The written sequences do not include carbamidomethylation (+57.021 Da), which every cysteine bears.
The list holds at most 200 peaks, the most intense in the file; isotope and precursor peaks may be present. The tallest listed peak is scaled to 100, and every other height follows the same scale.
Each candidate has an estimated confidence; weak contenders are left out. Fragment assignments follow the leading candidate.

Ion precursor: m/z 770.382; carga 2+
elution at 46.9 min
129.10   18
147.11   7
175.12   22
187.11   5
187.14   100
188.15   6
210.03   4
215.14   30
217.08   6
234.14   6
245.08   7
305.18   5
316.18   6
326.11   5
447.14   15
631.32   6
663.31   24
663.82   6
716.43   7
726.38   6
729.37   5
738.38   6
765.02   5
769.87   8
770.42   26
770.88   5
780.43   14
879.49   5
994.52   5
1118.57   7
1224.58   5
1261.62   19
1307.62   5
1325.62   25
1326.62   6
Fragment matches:
ion	m/z
y1-H2O	129.10
y1	147.11
internal VS	187.11
a2	187.14
a2 iso1	188.15
b2	215.14
internal TD	217.08
y2	234.14
b3	316.18
internal TDDD	447.14
y12-CH4SO++	631.32
y12++	663.31
y12++ iso1	663.82
y7-CH4SO	716.43
parent-CH4SO++	738.38
y7	780.43
y8	879.49
y9	994.52
y11	1224.58
y12-CH4SO	1261.62
y12-H2O	1307.62
y12	1325.62
y12 iso1	1326.62
Sequences that fit:
  TITDDDVSAKM(ox)LSK	99%
Chemical formula: C63H110N16O26S; Calculated monoisotopic mass: 1538.7498 Da; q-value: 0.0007; Protein match: Uncharacterized protein (AWC38_SpisGene4534, A0A2B4SQ90); Location: 37-50; Species: Stylophora pistillata; Precursor neutral mass: 1538.749 Da; Order not shown by the fragments: T1-I2, S8-L12

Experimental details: Proteolysis: trypsin. Spectra were acquired on Q Exactive HF.